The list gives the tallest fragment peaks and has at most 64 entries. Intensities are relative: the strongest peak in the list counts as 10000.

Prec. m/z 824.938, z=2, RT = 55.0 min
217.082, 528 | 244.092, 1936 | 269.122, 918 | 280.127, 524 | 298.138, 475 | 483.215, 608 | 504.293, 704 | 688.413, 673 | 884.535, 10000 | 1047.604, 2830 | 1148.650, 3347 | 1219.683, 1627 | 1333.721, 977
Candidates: {"ESVNATYPVAIVMVR": "99%"}
PTMs: none
Theoretical neutral mass: 1647.8654 Da
Share of listed intensity explained: 87%
Cleavages seen: 8 of 14
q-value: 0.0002
Order not shown by the fragments: E1-S2, P8-V9, A10-I11, V12-R15
Annotation: 504.29 y4+, 688.41 y6+, 884.54 y8+, 1047.60 y9+, 1148.65 y10+, 1219.68 y11+, 1333.72 y12+, 217.08 b2+, 298.14 b3-H2O+, 483.22 b5-H2O+

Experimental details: Source organism: Xenopus laevis. Proteins trypsin-digested overnight, desalted on ZipTip C18; nanoLC (50 cm PepMap C18, 98 min gradient) on Q Exactive Plus, full scan 70,000 resolution, HCD Top20 data-dependent MS/MS. Cleavage enzyme: trypsin. Instrument = Q Exactive Plus.